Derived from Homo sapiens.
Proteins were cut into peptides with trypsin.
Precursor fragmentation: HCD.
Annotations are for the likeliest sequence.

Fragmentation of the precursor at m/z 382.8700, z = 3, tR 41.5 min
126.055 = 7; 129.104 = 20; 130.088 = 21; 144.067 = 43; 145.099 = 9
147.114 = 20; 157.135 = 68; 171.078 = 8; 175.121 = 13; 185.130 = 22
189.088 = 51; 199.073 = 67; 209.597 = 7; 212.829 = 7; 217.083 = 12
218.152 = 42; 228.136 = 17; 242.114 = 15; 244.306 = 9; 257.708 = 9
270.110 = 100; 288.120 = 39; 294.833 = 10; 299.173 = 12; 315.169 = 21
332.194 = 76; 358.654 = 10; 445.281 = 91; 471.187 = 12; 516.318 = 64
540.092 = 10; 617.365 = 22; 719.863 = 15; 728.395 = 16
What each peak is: 129.104 (y1-18), 130.088 (y1-17), 147.114 (y1), 157.135 (internal-AL-28), 185.130 (internal-AL), 189.088 (a2), 199.073 (b2-18), 217.083 (b2), 218.152 (y2), 228.136 (internal-LN), 270.110 (b3-18), 288.120 (b3), 299.173 (internal-ALN), 315.169 (y3-17), 332.194 (y3), 445.281 (y4), 516.318 (y5), 617.365 (y6), 728.395 (y7-18)
ID: DTALETALNAK [90%]
PTMs: none
Species: Homo sapiens
Neutral mass: 1145.588 Da